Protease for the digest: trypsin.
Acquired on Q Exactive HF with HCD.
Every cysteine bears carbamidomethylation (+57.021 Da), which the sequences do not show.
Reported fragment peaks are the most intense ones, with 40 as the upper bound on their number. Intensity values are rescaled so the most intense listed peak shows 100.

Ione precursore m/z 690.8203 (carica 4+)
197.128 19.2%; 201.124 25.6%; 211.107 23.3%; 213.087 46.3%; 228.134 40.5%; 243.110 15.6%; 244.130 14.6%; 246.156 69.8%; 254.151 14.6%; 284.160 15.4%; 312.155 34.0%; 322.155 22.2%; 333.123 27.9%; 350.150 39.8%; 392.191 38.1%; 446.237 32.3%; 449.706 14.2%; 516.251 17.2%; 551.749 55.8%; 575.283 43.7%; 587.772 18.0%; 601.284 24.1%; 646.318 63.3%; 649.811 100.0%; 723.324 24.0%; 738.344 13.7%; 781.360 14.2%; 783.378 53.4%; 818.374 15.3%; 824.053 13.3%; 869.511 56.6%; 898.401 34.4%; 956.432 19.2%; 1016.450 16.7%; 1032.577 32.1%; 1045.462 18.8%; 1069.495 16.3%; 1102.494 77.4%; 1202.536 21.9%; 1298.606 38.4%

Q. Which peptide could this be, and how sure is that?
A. LNQEEMRDWIM(ox)PVGFDHAEAEAR
Certainty: high, 99%

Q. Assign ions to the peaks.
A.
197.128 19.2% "PV internal"; 201.124 25.6% "unassigned"; 211.107 23.3% "b2-NH3"; 213.087 46.3% "unassigned"; 228.134 40.5% "b2"; 243.110 15.6% "NQ internal"; 244.130 14.6% "unassigned"; 246.156 69.8% "y2"; 254.151 14.6% "PVG internal"; 284.160 15.4% "unassigned"; 312.155 34.0% "unassigned"; 322.155 22.2% "unassigned"; 333.123 27.9% "unassigned"; 350.150 39.8% "unassigned"; 392.191 38.1% "y7^2"; 446.237 32.3% "y4"; 449.706 14.2% "y8^2"; 516.251 17.2% "unassigned"; 551.749 55.8% "y10^2"; 575.283 43.7% "y5"; 587.772 18.0% "unassigned"; 601.284 24.1% "y11^2"; 646.318 63.3% "y6"; 649.811 100.0% "y12^2"; 723.324 24.0% "y13^2"; 738.344 13.7% "unassigned"; 781.360 14.2% "unassigned"; 783.378 53.4% "y7"; 818.374 15.3% "unassigned"; 824.053 13.3% "unassigned"; 869.511 56.6% "unassigned"; 898.401 34.4% "y8"; 956.432 19.2% "unassigned"; 1016.450 16.7% "b8"; 1032.577 32.1% "unassigned"; 1045.462 18.8% "y9"; 1069.495 16.3% "unassigned"; 1102.494 77.4% "y10"; 1202.536 21.9% "b9"; 1298.606 38.4% "y12"

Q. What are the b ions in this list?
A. b2, b8 and b9.